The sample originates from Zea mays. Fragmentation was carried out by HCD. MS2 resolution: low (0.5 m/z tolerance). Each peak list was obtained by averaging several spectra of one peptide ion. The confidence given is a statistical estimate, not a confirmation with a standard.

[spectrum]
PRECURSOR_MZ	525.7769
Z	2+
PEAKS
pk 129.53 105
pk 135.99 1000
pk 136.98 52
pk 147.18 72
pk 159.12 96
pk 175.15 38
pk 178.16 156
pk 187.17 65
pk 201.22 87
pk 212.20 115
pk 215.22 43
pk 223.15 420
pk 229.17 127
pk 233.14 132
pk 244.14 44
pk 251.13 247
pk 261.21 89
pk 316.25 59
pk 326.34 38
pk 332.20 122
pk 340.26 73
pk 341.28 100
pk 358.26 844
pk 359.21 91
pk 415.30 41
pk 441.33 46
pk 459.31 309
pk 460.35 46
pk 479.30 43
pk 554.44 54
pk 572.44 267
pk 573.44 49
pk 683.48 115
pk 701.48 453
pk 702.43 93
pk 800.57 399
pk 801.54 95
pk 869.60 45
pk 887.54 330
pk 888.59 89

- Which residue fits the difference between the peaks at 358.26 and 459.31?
  A difference of 101.05 is observed; it matches threonine (T), residue mass 101.05.

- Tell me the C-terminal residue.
  K (lysine).

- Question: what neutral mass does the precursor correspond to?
  Neutral mass = 2 × (m/z − 1.00728) = 1049.539 Da.

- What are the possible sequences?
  {"YSVEITPNK": "confident, 99%"}

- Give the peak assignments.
  147.18 (y1) | 261.21 (y2) | 358.26 (y3) | 459.31 (y4) | 572.44 (y5) | 701.48 (y6) | 800.57 (y7) | 887.54 (y8) | 251.13 (b2) | 479.30 (b4) | 244.14 (y2-NH3) | 340.26 (y3-H2O) | 341.28 (y3-NH3) | 441.33 (y4-H2O) | 554.44 (y5-H2O) | 683.48 (y6-H2O) | 869.60 (y8-H2O) | 233.14 (b2-H2O) | 332.20 (b3-H2O) | 223.15 (a2) | 359.21 (y3 M+1) | 460.35 (y4 M+1) | 573.44 (y5 M+1) | 702.43 (y6 M+1) | 801.54 (y7 M+1) | 888.59 (y8 M+1)

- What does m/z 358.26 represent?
  Ion y3 is the peak at m/z 358.26: the last 3 residues (PNK), charge 1+.